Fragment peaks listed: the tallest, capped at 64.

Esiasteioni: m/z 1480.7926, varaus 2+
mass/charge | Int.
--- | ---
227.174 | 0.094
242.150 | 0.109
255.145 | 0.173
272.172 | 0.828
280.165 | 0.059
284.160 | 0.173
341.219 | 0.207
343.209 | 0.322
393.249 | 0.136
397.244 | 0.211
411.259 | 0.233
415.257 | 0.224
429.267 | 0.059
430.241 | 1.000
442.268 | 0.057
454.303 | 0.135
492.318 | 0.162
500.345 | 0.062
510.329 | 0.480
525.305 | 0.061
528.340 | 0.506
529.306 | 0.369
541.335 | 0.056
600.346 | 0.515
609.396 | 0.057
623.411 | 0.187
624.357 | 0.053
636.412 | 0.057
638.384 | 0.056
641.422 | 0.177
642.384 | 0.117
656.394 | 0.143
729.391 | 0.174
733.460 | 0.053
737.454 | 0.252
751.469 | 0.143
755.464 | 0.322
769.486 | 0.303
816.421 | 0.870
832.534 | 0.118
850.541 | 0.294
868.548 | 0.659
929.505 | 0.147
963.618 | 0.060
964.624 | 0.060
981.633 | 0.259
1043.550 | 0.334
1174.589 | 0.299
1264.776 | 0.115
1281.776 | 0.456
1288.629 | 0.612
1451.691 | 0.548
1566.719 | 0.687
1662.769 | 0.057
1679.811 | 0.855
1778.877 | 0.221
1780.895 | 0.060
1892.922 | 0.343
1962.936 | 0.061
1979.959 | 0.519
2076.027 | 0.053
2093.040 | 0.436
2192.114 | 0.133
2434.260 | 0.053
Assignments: b2 = 227.174 | internal LQ = 242.150 | y2-17 = 255.145 | y2 = 272.172 | internal VLQ = 341.219 | y3 = 343.209 | b4-18 = 411.259 | internal ITTV = 415.257 | b4 = 429.267 | y4 = 430.241 | internal TVLQ = 442.268 | internal LQVI = 454.303 | a5 = 500.345 | b5-18 = 510.329 | b5 = 528.340 | y5 = 529.306 | y6 = 600.346 | b6-18 = 623.411 | b6 = 641.422 | y7 = 729.391 | b7-18 = 751.469 | b7 = 769.486 | y8 = 816.421 | b8-18 = 850.541 | b8 = 868.548 | y9 = 929.505 | b9-18 = 963.618 | b9-18+i = 964.624 | b9 = 981.633 | y10 = 1043.550 | y11 = 1174.589 | b12 = 1281.776 | y12 = 1288.629 | y13 = 1451.691 | y14 = 1566.719 | y15-17 = 1662.769 | y15 = 1679.811 | y16 = 1778.877 | y17 = 1892.922 | y18-17 = 1962.936 | y18 = 1979.959 | y19-17 = 2076.027 | y19 = 2093.040 | y20 = 2192.114
Potential peptides: {"IITTVLQVISNVIDYNMNISEAVSAPR": "99%"}
Mods: none; Mass error: +0.6 ppm; Matched intensity: 86%; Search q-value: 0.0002; Neutral mass: 2959.571 Da; Stretches of unproven order: P26-R27

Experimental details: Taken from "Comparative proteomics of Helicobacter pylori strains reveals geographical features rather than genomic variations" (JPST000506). Enzymatic digestion was performed using trypsin.